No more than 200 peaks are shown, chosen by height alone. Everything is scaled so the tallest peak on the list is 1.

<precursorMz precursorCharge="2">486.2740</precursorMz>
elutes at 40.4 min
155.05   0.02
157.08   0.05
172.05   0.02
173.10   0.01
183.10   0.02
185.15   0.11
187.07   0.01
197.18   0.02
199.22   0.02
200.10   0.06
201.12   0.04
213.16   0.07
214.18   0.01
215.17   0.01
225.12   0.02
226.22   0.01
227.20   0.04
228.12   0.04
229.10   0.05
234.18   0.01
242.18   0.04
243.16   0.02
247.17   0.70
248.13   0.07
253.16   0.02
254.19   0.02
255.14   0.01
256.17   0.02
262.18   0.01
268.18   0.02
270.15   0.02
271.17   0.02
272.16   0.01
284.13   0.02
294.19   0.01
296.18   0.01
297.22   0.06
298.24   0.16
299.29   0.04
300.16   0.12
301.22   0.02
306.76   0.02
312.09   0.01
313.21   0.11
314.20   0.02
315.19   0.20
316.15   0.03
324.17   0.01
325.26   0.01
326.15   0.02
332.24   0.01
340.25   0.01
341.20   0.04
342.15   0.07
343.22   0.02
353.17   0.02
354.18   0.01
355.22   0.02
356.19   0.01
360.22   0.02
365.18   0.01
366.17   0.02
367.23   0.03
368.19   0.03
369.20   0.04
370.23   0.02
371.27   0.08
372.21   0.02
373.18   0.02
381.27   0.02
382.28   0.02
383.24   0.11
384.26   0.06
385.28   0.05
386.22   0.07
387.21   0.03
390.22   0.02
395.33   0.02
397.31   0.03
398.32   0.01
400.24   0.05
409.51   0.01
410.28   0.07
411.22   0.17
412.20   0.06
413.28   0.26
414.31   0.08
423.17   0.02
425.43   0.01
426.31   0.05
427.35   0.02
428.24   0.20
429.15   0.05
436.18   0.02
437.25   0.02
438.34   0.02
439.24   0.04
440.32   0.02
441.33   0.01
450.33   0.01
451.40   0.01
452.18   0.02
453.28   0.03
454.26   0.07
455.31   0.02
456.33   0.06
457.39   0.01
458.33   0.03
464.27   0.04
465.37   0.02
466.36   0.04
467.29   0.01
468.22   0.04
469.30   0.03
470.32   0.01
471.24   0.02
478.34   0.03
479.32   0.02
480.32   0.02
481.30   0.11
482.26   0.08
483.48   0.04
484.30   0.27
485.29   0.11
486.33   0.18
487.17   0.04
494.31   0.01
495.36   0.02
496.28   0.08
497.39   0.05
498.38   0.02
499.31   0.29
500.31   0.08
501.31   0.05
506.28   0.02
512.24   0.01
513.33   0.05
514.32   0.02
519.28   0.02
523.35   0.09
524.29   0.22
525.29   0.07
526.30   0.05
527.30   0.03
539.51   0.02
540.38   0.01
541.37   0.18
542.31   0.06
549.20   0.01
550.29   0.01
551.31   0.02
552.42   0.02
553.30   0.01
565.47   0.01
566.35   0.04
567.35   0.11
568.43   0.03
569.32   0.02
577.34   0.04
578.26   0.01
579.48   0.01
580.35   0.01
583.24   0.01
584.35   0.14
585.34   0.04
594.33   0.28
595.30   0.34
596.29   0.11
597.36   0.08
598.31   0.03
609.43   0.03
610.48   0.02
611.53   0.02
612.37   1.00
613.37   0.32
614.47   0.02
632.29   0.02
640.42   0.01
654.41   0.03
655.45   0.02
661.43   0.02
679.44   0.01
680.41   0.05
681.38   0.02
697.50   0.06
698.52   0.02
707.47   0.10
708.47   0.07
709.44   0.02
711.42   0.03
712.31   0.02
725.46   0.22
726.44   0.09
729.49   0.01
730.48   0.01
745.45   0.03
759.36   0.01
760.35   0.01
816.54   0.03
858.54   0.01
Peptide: QADILAIVE
Estimated probability: 99%
Modified residues: none; Chemical formula: C43H74N10O15; Precursor mass error: -0.1 ppm; Share of listed intensity explained: 47%; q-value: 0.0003; Neutral mass: 970.533 Da; Order not shown by the fragments: Q1-A2, V8-E9
Matched peaks:
y2 247.17
y3 360.22
b2 200.10
b3 315.19
b4 428.24
b5 541.37
b6 612.37
b7 725.46
y4-H2O 413.28
b3-H2O 297.22
b3-NH3 298.24
b4-H2O 410.28
b4-NH3 411.22
b5-H2O 523.35
b5-NH3 524.29
b6-H2O 594.33
b6-NH3 595.30
b7-H2O 707.47
a6 584.35
b4-NH3 M+1 412.20
y4-H2O M+1 414.31
b4 M+1 429.15
b5-NH3 M+1 525.29
b5 M+1 542.31
b6-NH3 M+1 596.29
b6 M+1 613.37
b7 M+1 726.44

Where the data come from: Recorded for this sample: organism: enrichment culture (Acetobacterium wieringae and Comamonas sp.); material: cells; medium: H2/bicarbonate minimal medium; treatment: isoprene; time: 10 days. The digest was prepared with trypsin. Recorded with HCD fragmentation (instrument: Orbitrap Fusion Lumos). Low-resolution MS/MS; allow 0.5 m/z on fragment masses.